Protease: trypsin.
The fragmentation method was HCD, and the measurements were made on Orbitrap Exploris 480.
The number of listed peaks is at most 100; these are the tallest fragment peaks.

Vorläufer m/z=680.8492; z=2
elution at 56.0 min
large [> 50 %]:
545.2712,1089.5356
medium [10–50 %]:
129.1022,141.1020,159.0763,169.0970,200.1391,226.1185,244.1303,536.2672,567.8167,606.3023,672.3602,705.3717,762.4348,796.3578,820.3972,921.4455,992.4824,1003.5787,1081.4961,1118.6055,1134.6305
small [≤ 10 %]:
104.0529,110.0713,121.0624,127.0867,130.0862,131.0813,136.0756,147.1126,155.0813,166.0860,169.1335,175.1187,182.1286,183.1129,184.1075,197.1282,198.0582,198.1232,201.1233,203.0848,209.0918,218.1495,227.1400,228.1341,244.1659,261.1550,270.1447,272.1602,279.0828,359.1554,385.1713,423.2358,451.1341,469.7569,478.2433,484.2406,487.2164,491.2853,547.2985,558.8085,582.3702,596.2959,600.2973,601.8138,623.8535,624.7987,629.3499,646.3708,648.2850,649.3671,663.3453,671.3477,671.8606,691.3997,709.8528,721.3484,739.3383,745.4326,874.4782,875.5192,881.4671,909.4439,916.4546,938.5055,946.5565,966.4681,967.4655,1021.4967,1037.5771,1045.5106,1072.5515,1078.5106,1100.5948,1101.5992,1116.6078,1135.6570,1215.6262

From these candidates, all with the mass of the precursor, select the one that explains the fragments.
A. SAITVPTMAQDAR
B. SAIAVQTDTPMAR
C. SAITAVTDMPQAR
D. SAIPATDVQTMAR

It is D, SAIPATDVQTMAR.

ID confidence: very strong
Identified fragments:
104.0529	immonium M
131.0813	a2
159.0763	b2
175.1187	y1
244.1659	a3
270.1447	internal PAT
272.1602	b3
385.1713	internal PATD
478.2433	y4
484.2406	internal PATDV
536.2672	y10-H2O++
545.2712	y10++
601.8138	y11++
606.3023	y5
705.3717	y6
820.3972	y7
921.4455	y8
967.4655	b10-NH3
992.4824	y9
1089.5356	y10